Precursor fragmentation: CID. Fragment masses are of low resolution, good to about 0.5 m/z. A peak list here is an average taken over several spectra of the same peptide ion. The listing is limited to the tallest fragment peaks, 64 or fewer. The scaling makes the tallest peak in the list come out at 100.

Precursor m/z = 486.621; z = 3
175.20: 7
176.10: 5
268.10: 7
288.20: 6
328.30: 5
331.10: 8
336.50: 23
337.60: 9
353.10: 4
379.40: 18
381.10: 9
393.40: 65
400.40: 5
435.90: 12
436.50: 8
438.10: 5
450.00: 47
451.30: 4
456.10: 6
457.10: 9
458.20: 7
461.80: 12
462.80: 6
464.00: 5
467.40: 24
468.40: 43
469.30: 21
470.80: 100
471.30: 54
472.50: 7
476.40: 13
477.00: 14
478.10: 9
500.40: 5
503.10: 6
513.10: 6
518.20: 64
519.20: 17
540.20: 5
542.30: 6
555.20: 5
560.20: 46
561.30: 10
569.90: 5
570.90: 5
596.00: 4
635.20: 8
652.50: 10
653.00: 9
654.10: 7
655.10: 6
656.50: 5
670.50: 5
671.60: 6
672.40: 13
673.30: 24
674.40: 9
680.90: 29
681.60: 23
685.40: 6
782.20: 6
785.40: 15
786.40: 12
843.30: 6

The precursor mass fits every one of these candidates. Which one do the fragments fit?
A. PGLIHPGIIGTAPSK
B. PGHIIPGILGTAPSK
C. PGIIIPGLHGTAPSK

A - PGLIHPGIIGTAPSK. Matching b and y ions: 21 for A, 18 for B and 11 for C.

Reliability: 0.99
Matched peaks:
y3	331.10
y6	560.20
y7	673.30
y10^2+	470.80
y12^2+	596.00
y13^2+	652.50
y14^2+	680.90
b3	268.10
b4	381.10
b5	518.20
b7	672.40
b8	785.40
b8^2+	393.40
b9^2+	450.00
b14^2+	656.50
y6-H2O	542.30
y10-H2O^2+	461.80
b5 M+1	519.20
y6 M+1	561.30
y7 M+1	674.40